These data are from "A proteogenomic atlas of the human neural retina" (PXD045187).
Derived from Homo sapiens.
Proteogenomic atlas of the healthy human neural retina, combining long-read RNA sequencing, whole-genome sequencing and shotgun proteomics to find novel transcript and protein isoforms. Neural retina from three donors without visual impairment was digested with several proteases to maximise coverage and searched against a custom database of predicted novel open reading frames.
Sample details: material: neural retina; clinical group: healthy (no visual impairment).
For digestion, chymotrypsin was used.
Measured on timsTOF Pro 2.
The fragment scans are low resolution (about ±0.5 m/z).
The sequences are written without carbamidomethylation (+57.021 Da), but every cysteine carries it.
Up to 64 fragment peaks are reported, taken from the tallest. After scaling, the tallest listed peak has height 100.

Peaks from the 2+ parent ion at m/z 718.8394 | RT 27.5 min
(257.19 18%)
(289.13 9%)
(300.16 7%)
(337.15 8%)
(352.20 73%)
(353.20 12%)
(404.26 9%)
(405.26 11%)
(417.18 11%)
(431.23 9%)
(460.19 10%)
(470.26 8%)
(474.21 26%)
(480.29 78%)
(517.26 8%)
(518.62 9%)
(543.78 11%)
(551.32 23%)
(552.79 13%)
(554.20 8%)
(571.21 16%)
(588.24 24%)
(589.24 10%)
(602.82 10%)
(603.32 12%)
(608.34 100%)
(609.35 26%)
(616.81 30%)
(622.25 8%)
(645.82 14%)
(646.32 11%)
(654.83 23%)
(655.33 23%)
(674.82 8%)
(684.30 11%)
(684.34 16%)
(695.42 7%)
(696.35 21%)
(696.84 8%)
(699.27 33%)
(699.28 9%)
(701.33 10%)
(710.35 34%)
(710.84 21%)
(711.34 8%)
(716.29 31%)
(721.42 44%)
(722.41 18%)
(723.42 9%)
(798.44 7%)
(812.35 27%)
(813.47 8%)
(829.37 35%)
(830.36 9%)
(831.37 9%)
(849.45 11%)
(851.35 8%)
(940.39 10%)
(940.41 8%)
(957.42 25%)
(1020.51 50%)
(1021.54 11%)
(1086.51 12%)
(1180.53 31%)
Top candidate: AGQCGNQIGAKFW
Reliability: near certain
Other candidates: none
Modified residues: only the fixed ones | Elemental formula: C63H93N19O18S | Calculated mass: 1435.6667 Da | Explained intensity: 64% | Bond coverage: 10 of 12 | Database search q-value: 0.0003 | Termini: one end was not made by the enzyme | Order not fixed by the main ion series: A1-G2, F12-W13
Fragment annotation:
352.20	y2 +FW
480.29	y3 +K
551.32	y4 +A
608.34	y5 +G
721.42	y6 +I
849.45	y7 +Q
1020.51	y9 +GN
1180.53	y10 +C
654.83	y11(2+) +Q
257.19	b3 +AGQ
417.18	b4 +C
474.21	b5 +G
588.24	b6 +N
716.29	b7 +Q
829.37	b8 +I
957.42	b10 +GA
571.21	b6-17
699.27	b7-17
812.35	b8-17
940.39	b10-17
353.20	y2 13C
589.24	b6 13C
609.35	y5 13C
722.41	y6 13C
813.47	b8-17 13C
830.36	b8 13C
1021.54	y9 13C